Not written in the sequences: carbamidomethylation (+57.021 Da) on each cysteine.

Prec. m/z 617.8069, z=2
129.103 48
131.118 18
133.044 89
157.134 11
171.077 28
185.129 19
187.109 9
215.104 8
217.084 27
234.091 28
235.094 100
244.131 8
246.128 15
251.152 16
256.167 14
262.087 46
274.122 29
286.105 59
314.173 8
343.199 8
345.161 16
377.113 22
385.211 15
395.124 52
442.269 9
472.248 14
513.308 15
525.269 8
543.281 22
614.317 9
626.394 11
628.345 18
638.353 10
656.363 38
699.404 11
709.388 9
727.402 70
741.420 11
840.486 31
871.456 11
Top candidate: VDKEALALCTD
Assignment confidence: firm, 99%
Runners-up: -
Mods: only the fixed ones; Formula: C51H87N13O20S; Monoisotopic mass: 1233.5911 Da; Bond coverage: 7 of 10; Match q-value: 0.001; Protein: Triacylglycerol hydrolase DDHD2 (DDHD2, O94830); Position in protein: 411-421; Measured neutral mass: 1233.599 Da; Order taken from the database: V1-D2, E4-A5, T10-D11
Peak labels: 235.094 = y_2, 395.124 = y_3, 215.104 = b_2, 343.199 = b_3, 543.281 = b_5, 656.363 = b_6, 727.402 = b_7, 840.486 = b_8, 217.084 = y_2-H2O, 377.113 = y_3-H2O, 525.269 = b_5-H2O, 638.353 = b_6-H2O, 709.388 = b_7-H2O, 187.109 = a_2, 699.404 = a_7, 157.134 = internal AL-CO, 185.129 = internal AL, 234.091 = internal CT-CO, 244.131 = internal DK, 246.128 = internal LC-CO, 256.167 = internal ALA, 262.087 = internal CT, 274.122 = internal LC, 314.173 = internal EAL, 345.161 = internal ALC, 385.211 = internal EALA, 442.269 = internal KEAL, 133.044 = C(cam) immonium

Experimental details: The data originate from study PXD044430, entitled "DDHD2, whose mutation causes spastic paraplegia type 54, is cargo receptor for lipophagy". The sample comes from Homo sapiens. The study sought to define the protein interaction partners of DDHD2, whose mutation causes spastic paraplegia type 54. FLAG-tagged DDHD2 was transiently expressed in 293T cells treated with oleic acid, immunoprecipitated with anti-FLAG beads, and the co-purified proteins were identified by mass spectrometry. Digestion protease: trypsin. Which instrument and fragmentation? Orbitrap Fusion Lumos and HCD.